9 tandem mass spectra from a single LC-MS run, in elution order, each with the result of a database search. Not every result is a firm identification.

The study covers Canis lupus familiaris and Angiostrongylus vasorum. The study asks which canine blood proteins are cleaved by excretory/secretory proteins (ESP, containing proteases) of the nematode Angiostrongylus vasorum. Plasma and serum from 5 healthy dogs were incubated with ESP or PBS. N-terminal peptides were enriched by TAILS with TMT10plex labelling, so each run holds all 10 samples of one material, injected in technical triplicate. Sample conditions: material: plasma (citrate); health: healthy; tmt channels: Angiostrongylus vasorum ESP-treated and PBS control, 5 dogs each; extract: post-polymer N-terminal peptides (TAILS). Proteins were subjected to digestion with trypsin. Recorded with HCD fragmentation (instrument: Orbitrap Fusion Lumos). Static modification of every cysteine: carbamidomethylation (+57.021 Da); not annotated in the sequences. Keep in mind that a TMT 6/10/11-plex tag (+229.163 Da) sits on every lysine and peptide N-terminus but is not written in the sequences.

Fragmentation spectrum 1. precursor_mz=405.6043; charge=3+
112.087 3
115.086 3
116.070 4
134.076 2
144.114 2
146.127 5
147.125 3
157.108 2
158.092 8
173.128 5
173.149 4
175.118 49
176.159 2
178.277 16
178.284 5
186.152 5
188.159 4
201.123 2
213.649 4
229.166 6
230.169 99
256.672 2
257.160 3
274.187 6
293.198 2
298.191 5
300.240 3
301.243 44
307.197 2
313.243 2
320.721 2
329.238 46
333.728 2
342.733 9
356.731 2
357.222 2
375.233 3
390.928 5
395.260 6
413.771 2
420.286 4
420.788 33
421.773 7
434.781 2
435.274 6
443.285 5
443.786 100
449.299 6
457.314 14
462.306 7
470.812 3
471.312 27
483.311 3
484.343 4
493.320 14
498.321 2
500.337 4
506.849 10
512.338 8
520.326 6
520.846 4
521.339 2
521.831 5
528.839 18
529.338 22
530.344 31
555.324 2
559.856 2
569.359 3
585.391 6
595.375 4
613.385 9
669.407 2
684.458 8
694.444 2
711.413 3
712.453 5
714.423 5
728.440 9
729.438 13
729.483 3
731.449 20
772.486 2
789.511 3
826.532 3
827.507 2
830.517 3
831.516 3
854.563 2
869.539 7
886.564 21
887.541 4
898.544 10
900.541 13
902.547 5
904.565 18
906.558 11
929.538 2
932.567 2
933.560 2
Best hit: unidentified

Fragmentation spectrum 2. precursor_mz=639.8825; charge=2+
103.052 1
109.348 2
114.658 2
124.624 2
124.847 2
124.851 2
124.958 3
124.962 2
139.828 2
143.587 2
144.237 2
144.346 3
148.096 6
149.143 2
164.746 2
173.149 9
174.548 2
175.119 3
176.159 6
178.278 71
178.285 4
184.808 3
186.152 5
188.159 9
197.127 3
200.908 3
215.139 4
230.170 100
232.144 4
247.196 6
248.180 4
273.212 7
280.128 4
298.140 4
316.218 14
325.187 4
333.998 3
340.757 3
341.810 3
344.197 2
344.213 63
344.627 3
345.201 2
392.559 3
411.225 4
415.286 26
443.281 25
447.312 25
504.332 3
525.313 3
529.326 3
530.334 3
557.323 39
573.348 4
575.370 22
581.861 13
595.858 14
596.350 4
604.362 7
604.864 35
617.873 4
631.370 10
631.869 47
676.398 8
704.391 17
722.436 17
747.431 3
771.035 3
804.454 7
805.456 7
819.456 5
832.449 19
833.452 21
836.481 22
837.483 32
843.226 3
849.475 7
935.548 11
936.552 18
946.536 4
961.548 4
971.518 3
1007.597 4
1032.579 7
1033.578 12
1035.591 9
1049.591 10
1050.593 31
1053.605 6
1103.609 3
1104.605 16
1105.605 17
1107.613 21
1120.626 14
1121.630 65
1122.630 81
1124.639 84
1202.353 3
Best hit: NVNFQAK
Assignment confidence: 60%
Annotation: {"230.170": "tag ion", "316.218": "a1", "344.213": "b1", "415.286": "a2", "443.281": "b2", "447.312": "y2", "529.326": "a3", "557.323": "b3", "575.370": "y3", "631.370": "parent-NH3 2+", "676.398": "a4", "704.391": "b4", "722.436": "y4", "804.454": "a5", "805.456": "a5 iso1", "819.456": "y5-NH3", "832.449": "b5", "836.481": "y5", "935.548": "y6"}

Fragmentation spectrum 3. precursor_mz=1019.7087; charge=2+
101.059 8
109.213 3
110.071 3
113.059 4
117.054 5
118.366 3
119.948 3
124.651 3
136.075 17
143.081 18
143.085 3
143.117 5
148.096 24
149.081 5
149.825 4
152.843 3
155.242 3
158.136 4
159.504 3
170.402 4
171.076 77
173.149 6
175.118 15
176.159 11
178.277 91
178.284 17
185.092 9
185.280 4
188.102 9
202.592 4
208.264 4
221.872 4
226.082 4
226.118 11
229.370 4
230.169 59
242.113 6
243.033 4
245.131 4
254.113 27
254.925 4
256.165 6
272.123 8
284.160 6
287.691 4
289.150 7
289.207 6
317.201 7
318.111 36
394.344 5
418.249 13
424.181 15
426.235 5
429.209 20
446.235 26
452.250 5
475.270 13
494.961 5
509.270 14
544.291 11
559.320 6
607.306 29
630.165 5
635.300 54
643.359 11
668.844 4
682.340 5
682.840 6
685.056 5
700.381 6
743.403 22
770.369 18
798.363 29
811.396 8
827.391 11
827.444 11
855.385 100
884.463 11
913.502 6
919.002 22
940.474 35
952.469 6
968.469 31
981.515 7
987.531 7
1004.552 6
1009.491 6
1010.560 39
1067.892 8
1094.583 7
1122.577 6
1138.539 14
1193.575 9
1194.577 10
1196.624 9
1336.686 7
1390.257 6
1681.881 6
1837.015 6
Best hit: unassigned

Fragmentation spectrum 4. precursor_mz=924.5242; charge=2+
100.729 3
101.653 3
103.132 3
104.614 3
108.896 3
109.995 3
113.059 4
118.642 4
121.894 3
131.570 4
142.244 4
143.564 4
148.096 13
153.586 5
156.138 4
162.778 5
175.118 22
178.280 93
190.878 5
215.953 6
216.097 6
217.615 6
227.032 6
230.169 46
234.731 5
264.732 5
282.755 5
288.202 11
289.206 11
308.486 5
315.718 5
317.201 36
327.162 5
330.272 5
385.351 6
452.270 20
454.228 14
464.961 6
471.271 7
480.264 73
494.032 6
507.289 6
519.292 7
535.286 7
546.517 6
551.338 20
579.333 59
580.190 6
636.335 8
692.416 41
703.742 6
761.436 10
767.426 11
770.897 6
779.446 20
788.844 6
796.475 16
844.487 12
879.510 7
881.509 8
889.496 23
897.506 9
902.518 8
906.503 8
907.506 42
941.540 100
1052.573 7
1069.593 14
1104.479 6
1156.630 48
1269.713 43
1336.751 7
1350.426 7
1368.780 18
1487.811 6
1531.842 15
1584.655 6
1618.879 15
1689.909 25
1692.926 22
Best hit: SYVLSQPPSATVTLR
Assignment confidence: 99%
Annotation: {"175.118": "y1", "216.097": "SQ internal", "230.169": "tag ion", "288.202": "y2", "289.206": "a1", "317.201": "b1", "452.270": "a2", "454.228": "PPSAT internal", "471.271": "y9 2+", "480.264": "b2", "551.338": "a3", "579.333": "b3", "692.416": "b4", "761.436": "b5-H2O", "779.446": "b5", "844.487": "y8", "879.510": "a6", "889.496": "b6-H2O", "907.506": "b6", "941.540": "y9", "1052.573": "y10-NH3", "1069.593": "y10", "1156.630": "y11", "1269.713": "y12", "1368.780": "y13", "1531.842": "y14"}

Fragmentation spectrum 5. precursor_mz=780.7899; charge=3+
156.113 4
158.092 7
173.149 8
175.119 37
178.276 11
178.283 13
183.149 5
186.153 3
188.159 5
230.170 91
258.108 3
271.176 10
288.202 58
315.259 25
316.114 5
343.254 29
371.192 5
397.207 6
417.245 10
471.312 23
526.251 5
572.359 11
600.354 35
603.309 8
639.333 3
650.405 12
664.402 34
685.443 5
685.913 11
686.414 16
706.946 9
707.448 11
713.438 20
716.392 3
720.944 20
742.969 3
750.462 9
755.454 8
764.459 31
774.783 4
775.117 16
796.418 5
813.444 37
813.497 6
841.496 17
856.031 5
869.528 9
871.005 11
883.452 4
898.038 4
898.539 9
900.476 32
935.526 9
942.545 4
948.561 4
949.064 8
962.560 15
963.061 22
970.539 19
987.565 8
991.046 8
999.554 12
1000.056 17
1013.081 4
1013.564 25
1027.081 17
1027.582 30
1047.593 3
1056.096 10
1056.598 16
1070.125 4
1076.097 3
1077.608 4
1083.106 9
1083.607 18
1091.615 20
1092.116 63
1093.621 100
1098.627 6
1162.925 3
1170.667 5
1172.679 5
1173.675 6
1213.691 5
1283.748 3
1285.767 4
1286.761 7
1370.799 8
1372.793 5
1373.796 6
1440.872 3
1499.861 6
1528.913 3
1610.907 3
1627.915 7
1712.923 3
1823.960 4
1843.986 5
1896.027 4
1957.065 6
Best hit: LQELQEKLSPLGEELR
Assignment confidence: 99%
Annotation: {"158.092": "y1-NH3", "175.119": "y1", "230.170": "tag ion", "258.108": "QE internal", "271.176": "y2-NH3", "288.202": "y2", "315.259": "a1", "316.114": "GEE internal", "343.254": "b1", "371.192": "QEL internal", "397.207": "PLGE internal", "417.245": "y3", "471.312": "b2", "526.251": "PLGEE internal", "572.359": "a3", "600.354": "b3", "603.309": "y5", "639.333": "PLGEEL internal", "664.402": "b7 2+", "685.443": "a4", "685.913": "y10 2+", "686.414": "y10 2+ iso1", "713.438": "b4", "716.392": "y6", "720.944": "b8 2+", "755.454": "b9-H2O 2+", "764.459": "b9 2+", "774.783": "parent-H2O 3+", "775.117": "parent-NH3 3+", "796.418": "y7-NH3", "813.444": "y7", "813.497": "a5", "841.496": "b5", "869.528": "b11 2+", "871.005": "y13 2+", "883.452": "y8-NH3", "898.038": "b12 2+", "898.539": "b12 2+ iso1", "900.476": "y8", "935.526": "y14 2+", "942.545": "a6", "962.560": "b13 2+", "963.061": "b13 2+ iso1", "970.539": "b6", "991.046": "y15-NH3 2+", "999.554": "y15 2+", "1000.056": "y15 2+ iso1", "1013.564": "y9", "1027.081": "b14 2+", "1027.582": "b14 2+ iso1", "1440.872": "b8", "1499.861": "y11", "1627.915": "y12"}

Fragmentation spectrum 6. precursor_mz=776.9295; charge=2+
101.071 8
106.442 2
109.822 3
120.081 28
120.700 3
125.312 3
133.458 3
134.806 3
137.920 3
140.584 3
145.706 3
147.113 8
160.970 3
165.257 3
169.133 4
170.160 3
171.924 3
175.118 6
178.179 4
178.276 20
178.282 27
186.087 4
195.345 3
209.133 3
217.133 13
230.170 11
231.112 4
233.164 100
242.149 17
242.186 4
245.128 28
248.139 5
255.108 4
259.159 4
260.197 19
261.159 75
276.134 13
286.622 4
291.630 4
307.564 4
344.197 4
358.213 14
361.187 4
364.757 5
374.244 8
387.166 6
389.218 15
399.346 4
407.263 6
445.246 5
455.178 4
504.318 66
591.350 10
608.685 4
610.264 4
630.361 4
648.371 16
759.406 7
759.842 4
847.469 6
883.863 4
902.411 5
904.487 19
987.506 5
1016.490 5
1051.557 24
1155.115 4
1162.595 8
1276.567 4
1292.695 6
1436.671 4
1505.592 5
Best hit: unassigned

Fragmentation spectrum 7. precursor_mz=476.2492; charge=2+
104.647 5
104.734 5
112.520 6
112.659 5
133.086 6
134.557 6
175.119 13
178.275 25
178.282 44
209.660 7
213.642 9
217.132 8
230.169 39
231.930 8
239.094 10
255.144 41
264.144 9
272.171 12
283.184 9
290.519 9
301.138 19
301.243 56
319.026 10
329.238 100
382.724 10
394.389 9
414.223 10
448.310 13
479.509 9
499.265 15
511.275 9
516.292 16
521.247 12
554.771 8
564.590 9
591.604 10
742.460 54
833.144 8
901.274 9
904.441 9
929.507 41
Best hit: unknown

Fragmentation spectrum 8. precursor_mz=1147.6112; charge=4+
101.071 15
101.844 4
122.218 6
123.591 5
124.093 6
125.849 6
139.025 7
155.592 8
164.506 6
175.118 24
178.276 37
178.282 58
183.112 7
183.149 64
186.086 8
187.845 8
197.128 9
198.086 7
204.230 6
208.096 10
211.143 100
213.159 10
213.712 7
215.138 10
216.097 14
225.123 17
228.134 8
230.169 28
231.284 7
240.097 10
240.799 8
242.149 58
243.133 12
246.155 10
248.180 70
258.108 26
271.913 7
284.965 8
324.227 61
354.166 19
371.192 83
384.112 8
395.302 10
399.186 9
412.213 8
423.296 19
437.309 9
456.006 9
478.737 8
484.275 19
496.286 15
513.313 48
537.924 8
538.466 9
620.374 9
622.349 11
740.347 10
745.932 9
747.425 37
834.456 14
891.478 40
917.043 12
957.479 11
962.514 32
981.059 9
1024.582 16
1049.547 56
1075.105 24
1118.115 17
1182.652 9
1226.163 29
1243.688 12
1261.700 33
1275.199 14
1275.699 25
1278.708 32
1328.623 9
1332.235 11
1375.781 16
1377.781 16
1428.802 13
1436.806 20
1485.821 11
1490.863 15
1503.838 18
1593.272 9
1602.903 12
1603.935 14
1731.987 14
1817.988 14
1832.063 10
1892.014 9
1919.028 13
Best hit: no peptide assigned

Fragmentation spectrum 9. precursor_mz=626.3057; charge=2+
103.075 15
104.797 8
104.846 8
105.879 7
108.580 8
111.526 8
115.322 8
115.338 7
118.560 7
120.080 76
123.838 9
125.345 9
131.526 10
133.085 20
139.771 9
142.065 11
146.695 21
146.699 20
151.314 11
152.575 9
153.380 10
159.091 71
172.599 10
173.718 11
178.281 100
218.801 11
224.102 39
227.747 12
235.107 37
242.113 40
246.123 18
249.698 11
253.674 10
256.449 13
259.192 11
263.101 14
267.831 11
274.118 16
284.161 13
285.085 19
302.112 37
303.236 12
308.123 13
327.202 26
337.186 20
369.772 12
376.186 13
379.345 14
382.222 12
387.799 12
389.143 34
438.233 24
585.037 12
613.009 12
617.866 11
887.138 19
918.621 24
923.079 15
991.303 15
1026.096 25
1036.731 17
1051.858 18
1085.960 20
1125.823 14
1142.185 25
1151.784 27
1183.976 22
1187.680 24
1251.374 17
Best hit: unknown